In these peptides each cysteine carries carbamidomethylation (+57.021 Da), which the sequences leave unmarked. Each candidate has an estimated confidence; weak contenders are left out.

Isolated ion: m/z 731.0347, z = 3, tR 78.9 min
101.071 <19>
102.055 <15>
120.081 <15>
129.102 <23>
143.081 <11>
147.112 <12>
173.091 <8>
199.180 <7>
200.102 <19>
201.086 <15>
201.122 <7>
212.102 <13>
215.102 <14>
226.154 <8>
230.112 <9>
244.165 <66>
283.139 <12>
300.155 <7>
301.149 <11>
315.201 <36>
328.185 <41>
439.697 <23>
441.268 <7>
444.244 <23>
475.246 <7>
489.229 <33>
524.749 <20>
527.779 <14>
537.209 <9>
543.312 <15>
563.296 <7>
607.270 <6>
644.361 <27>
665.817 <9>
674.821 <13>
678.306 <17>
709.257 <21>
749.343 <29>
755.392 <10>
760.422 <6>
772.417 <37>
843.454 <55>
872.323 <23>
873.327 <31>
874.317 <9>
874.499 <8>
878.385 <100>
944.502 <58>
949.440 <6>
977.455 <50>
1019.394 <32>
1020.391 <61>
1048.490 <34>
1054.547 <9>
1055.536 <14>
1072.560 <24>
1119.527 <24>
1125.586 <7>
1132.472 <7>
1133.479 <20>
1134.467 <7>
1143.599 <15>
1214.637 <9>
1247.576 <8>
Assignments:
* 101.071 = imm(Q)
* 102.055 = imm(E)
* 120.081 = imm(F)
* 129.102 = y1-H2O
* 143.081 = int AA
* 147.112 = y1
* 173.091 = b3++
* 200.102 = int AQ
* 201.086 = int AE
* 201.122 = int TV
* 212.102 = int QT-H2O
* 226.154 = y2-H2O
* 230.112 = int QT
* 244.165 = y2
* 283.139 = int AQT-H2O
* 300.155 = int AEV
* 301.149 = int AQT
* 315.201 = y3
* 439.697 = b8++
* 444.244 = y4
* 489.229 = b9++
* 524.749 = b10++
* 527.779 = y10-H2O++
* 543.312 = y5
* 563.296 = y11-H2O++
* 607.270 = b5
* 644.361 = y6
* 665.817 = b13-H2O++
* 674.821 = b13++
* 678.306 = b6
* 749.343 = b7
* 755.392 = y7-NH3
* 772.417 = y7
* 843.454 = y8
* 878.385 = b8
* 944.502 = y9
* 977.455 = b9
* 1048.490 = b10
* 1054.547 = y10-H2O
* 1055.536 = y10-NH3
* 1072.560 = y10
* 1119.527 = b11
* 1125.586 = y11-H2O
* 1143.599 = y11
* 1214.637 = y12
* 1247.576 = b12
Call: KSEDFAAEVAAQTAQTVEAPK
Chance of being right: 99%
Alternative assignments: none
PTMs: none; Elemental formula: C94H151N25O35; Precursor mass error: +0.8 ppm; Share of listed intensity explained: 76%; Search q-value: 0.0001; Source protein: Elongation factor Ts, mitochondrial (EFTS, A0A176WAV9); Protein positions: 1187-1207; Organism: Marchantia polymorpha; Neutral mass: 2190.082 Da

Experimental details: The sample originates from Marchantia polymorpha. Sample details: run type: fraction series; material: thallus with rhizoids; pooled conditions: Tak-1, Tak-2, Mpfer-1, Mpmri-1; extract: strong cation exchange fractionation; fraction: SCX fraction 6. Digestion of the proteins employed trypsin. Mass spectrometer: Q Exactive Plus. Fragmentation method: HCD.